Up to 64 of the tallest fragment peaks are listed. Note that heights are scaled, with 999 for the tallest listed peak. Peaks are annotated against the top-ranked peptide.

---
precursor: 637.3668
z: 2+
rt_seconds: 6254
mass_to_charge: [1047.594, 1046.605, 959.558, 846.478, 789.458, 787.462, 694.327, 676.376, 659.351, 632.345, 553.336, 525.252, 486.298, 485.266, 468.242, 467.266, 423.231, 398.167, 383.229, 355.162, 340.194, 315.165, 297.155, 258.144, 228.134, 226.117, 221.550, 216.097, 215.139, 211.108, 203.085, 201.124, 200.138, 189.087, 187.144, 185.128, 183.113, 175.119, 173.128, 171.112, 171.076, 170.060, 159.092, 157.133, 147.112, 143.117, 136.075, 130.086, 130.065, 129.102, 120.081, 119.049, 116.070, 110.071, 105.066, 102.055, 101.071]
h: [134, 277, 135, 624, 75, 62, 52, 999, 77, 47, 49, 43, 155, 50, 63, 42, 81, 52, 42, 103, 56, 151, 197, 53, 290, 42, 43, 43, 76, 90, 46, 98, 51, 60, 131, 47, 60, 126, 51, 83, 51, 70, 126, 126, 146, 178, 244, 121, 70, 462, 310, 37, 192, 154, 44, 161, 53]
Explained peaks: 676.38 [y6]; 846.48 [y8]; 120.08 [F immonium]; 228.13 [b2]; 1046.61 [y10]; 297.16 [b3-H2O]; 143.12 [int. LG-CO]; 315.17 [b3]; 959.56 [y9]; 175.12 [y1]; 201.12 [int. SL]; 211.11 [b2-NH3]; 171.11 [int. LG]; 423.23 [y3]; 659.35 [y6-NH3]; 789.46 [y7]; 468.24 [b5-NH3]; 183.11 [int. SL-H2O]; 258.14 [int. SLG]; 200.14 [a2]; 173.13 [int. SL-CO]; 485.27 [b5]; 467.27 [b5-H2O]
Sequence: LNSLGLPGVTFR
Match confidence: secure
Not ruled out: none in contention
Backbone bonds with an ion: 7 of 11
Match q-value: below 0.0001
Source protein: DUF1343 domain-containing protein (BATR1942_19465, A0ABM5M3P3)
Residues: 302-313
Organism: Bacillus atrophaeus
Measured neutral mass: 1272.719 Da

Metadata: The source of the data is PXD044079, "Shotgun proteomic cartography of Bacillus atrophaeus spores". In terms of species, the sample is from Bacillus atrophaeus ATCC 9372. The peptides come from proteins digested with trypsin. Instrument = Q Exactive HF.